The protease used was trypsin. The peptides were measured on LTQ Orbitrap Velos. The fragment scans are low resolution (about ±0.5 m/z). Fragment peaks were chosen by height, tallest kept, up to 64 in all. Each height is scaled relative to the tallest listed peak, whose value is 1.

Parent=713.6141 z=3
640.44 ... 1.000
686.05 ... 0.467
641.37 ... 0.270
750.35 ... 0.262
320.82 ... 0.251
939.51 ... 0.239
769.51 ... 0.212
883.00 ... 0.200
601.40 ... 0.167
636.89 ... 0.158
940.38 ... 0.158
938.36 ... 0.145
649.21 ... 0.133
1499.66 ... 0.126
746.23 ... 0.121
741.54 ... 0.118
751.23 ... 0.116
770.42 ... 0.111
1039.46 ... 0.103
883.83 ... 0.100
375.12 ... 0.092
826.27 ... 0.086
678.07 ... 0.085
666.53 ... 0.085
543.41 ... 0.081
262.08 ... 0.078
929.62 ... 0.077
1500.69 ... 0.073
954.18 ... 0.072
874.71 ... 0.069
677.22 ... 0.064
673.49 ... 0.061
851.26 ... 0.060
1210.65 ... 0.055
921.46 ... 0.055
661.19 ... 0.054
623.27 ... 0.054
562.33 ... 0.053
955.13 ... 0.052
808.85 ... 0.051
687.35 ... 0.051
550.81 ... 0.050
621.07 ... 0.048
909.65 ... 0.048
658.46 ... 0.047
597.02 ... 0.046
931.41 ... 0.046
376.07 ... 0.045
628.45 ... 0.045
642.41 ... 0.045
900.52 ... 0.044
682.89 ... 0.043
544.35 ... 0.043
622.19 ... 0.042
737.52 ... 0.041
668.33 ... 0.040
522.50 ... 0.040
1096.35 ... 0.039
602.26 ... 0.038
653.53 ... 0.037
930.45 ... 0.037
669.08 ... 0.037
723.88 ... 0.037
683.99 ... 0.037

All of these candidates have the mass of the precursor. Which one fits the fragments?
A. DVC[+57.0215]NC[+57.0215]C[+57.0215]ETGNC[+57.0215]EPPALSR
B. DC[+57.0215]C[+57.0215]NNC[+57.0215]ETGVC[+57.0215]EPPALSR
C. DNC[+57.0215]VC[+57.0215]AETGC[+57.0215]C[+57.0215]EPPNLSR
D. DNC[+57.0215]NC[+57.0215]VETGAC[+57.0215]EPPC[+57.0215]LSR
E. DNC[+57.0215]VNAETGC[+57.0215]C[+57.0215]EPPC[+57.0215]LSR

A. b and y ions matched to peaks: 20 for A, 10 for B, 7 for C, 3 for D and 5 for E.

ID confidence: very strong, 99%
Identified fragments:
ion	m/z
y6	640.44
b11++	686.05
y6 13C	641.37
b12++	750.35
y6++	320.82
b16++	939.51
y7	769.51
y15++ or b15++	883.00
y11++	601.40
b7	938.36
b5	649.21
b12	1499.66
y13++	746.23
b12-H2O++	741.54
y7 13C	770.42
b8	1039.46
b3 or y3	375.12
y14++	826.27
y5	543.41
y2	262.08
y8	929.62
b12 13C	1500.69
b10	1210.65
y10++	550.81
y9++	522.50
b9	1096.35